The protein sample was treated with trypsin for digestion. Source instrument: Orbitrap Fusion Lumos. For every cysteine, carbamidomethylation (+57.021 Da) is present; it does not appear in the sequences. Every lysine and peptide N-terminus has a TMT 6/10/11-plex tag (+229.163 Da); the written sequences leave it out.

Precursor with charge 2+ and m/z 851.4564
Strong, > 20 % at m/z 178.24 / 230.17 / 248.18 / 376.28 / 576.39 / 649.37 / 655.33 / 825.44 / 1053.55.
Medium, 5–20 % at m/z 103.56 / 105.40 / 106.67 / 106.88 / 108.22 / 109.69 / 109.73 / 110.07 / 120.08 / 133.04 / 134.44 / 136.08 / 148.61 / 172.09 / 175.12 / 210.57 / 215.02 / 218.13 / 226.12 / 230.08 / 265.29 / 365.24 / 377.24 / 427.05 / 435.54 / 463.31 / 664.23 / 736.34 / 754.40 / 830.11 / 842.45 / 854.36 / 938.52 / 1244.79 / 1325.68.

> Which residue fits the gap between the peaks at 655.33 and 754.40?
The residue matching the gap of 99.07 is valine (V), residue mass 99.07.

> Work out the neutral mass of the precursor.
1700.898 Da. Working: subtract the proton mass 1.00728 from the m/z, then multiply by 2.

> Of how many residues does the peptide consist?
It contains 11 residues.

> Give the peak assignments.
tag ion 230.17; b3 655.33; y1 376.28; b5 825.44; y4 649.37; b7 1053.55; b4 754.40; Imm-Y 136.08; y10 1325.68; precursor-H2O(2+) 842.45; b1 377.24; b6 938.52; Imm-F 120.08

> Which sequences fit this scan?
FYDVALDTGDK
Certainty: 99%

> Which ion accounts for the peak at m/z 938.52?
The peak at m/z 938.52 is the ion b6, which here means the first 6 residues (FYDVAL), charge 1+.

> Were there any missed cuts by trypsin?
No.

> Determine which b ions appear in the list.
b1, b3, b4, b5, b6 and b7.

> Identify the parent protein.
Cysteine sulfinic acid decarboxylase (CSAD, A0ABI8AMP6), residues 389 to 399.